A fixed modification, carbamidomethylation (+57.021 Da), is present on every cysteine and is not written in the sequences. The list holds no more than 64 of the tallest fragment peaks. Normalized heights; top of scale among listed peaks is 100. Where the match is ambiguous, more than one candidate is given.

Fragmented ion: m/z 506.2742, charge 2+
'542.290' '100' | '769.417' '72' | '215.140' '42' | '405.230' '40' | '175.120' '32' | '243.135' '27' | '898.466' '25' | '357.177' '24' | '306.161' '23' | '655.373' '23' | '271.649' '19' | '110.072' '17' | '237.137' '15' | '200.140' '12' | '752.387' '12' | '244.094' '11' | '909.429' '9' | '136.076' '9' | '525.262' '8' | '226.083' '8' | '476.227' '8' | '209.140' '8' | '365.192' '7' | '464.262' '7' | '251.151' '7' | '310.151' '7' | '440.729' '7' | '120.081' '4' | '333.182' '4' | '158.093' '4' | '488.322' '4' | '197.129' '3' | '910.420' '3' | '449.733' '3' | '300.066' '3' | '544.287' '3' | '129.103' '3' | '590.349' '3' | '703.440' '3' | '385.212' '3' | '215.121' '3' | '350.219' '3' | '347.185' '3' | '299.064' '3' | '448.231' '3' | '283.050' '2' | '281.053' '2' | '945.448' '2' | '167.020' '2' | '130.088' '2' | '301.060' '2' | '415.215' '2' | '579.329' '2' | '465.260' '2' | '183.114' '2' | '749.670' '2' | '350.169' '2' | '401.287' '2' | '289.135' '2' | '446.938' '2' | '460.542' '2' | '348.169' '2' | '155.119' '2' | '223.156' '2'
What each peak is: 175.120 (y(1)+ +R), 306.161 (y(2)+ +M), 405.230 (y(3)+ +V), 542.290 (y(4)+ +H), 271.649 (y(4)++), 655.373 (y(5)+ +I), 769.417 (y(6)+ +N), 385.212 (y(6)++), 898.466 (y(7)+ +E), 449.733 (y(7)++), 243.135 (b(2)+ +IE), 357.177 (b(3)+ +N), 158.093 (y(1)-NH3+), 289.135 (y(2)-NH3+), 525.262 (y(4)-NH3+), 752.387 (y(6)-NH3+), 440.729 (y(7)-H2O++), 215.140 (a(2)+), 209.140 (int. HV-CO), 223.156 (int. IH-CO), 226.083 (int. EN-H2O), 237.137 (int. HV), 244.094 (int. EN), 251.151 (int. IH), 350.219 (int. IHV), 365.192 (int. NIH), 464.262 (int. NIHV), 110.072 (immonium H)
Peptide call: IENIHVMR (confidence 0.99)
Elemental formula: C43H74N14O12S
Theoretical neutral mass: 1010.5331 Da
Error: +0.7 ppm
Matched intensity: 81%
Backbone bonds with an ion: 7 of 7
Measured neutral mass: 1010.534 Da

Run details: Source organism: Homo sapiens. Fragmentation = HCD.